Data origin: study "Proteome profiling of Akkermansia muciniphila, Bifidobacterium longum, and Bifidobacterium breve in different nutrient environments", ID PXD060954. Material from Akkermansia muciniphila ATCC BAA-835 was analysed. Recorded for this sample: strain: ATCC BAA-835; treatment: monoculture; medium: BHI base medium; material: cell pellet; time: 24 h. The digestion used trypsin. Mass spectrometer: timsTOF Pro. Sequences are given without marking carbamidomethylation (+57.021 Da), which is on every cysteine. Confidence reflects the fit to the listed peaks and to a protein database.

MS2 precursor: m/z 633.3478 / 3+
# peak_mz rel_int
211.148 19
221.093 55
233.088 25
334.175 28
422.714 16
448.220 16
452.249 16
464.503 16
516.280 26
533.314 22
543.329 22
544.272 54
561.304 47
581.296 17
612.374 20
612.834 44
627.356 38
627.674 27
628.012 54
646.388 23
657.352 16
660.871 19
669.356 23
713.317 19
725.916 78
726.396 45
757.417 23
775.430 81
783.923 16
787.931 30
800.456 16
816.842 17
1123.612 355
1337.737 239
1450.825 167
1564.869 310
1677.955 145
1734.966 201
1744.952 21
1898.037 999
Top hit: YGINILTPPEKEPLWK
How sure: 99%
Other contenders: -
Mass error: -7.0 ppm
Protein's organism: Akkermansia muciniphila
What each peak is: 221.093 is b2; 334.175 is b3; 448.220 is b4; 452.249 is int. PPEK; 543.329 is y4; 544.272 is b5-17; 561.304 is b5; 612.834 is y10^2+; 627.356 is prec-18^3+; 627.674 is prec-17^3+; 628.012 is prec-17^3+ M+1; 657.352 is b6-17; 660.871 is y11-17^2+; 669.356 is b12-18^2+; 725.916 is y12^2+; 757.417 is b7-18; 775.430 is b7; 800.456 is y6; 1123.612 is y9; 1337.737 is y11; 1450.825 is y12; 1564.869 is y13; 1677.955 is y14; 1734.966 is y15; 1898.037 is prec